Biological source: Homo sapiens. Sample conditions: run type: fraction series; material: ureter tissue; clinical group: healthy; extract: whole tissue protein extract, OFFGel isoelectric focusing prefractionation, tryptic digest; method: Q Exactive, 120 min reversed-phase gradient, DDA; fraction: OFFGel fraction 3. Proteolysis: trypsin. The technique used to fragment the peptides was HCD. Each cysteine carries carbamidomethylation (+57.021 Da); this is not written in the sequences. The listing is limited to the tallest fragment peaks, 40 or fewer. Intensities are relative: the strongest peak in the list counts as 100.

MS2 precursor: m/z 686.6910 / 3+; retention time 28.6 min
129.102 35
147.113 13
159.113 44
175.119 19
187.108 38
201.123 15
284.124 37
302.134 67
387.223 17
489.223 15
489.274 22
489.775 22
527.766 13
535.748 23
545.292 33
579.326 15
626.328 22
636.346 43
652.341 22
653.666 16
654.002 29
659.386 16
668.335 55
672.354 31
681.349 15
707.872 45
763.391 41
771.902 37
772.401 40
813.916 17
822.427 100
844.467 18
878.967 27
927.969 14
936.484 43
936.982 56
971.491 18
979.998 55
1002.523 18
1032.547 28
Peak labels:
y15^2: 822.427
b3: 302.134
y17^2 iso1: 936.982
y18^2: 979.998
y13^2: 707.872
a2: 159.113
y17^2: 936.484
y14-NH3^2: 763.391
y14^2 iso1: 772.401
b2: 187.108
y14^2: 771.902
b3-H2O: 284.124
y1-H2O: 129.102
y12^2: 672.354
y18^3 iso1: 654.002
y16^2: 878.967
y18-NH3^2: 971.491
y15-NH3^2: 813.916
y18^3: 653.666
y10^2: 579.326
y2-NH3: 201.123
y17-NH3^2: 927.969
y1: 147.113
Suggested sequence: VSDLTQAAN(+0.98)KNNDALRQAK (75%) or VSDLTQAANKN(+0.98)NDALRQAK (10%) or VSDLTQAANKNNDALRQ(+0.98)AK (5%) or VSDLTQAANKNN(+0.98)DALRQAK (5%)
The site of the modification is ambiguous.
From protein: Desmin (DES, P17661) | Protein's organism: Homo sapiens | Observed mass: 2057.051 Da